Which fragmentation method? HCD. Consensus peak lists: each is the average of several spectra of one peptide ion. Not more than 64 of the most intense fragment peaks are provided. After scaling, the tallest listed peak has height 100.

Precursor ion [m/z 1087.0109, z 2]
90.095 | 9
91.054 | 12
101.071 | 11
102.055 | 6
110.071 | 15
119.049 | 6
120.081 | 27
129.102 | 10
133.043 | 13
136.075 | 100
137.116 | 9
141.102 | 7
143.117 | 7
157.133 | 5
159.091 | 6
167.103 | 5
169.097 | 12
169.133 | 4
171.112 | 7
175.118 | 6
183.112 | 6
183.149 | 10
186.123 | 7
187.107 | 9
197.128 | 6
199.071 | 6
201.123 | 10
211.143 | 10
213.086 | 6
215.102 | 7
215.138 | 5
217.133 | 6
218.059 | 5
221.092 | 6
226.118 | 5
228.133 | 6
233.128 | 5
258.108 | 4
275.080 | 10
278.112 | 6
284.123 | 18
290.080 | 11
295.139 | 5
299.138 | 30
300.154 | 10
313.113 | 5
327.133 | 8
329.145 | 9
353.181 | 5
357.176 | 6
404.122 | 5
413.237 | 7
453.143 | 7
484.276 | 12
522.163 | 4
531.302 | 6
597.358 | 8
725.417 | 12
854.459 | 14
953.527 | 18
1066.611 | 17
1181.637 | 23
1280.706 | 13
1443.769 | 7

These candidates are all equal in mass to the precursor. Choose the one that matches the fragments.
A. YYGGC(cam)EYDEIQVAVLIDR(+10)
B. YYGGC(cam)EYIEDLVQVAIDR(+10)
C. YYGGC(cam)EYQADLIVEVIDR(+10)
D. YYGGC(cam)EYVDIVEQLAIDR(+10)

(D)
The b and y ions that match come to 5 for A, 6 for B, 5 for C and 12 for D.

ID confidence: 99%
Identified fragments: 136.075 [immonium Y]; 299.138 [a2]; 1181.637 [y10]; 953.527 [y8]; 1066.611 [y9]; 854.459 [y7]; 133.043 [immonium C(cam)]; 1280.706 [y11]; 484.276 [y4]; 725.417 [y6]; 290.080 [internal-C(cam)E]; 101.071 [immonium Q]; 275.080 [internal-GGC(cam)]; 300.154 [y2]; 187.107 [internal-VD-CO]; 327.133 [b2]; 597.358 [y5]; 215.102 [internal-VD]; 1443.769 [y12]; 413.237 [y3]; 453.143 [internal-C(cam)EY]; 102.055 [immonium E]; 278.112 [internal-YGG]; 221.092 [internal-YG]; 357.176 [internal-VEQ]; 218.059 [internal-GC(cam)]; 404.122 [internal-GGC(cam)E]; 258.108 [internal-EQ]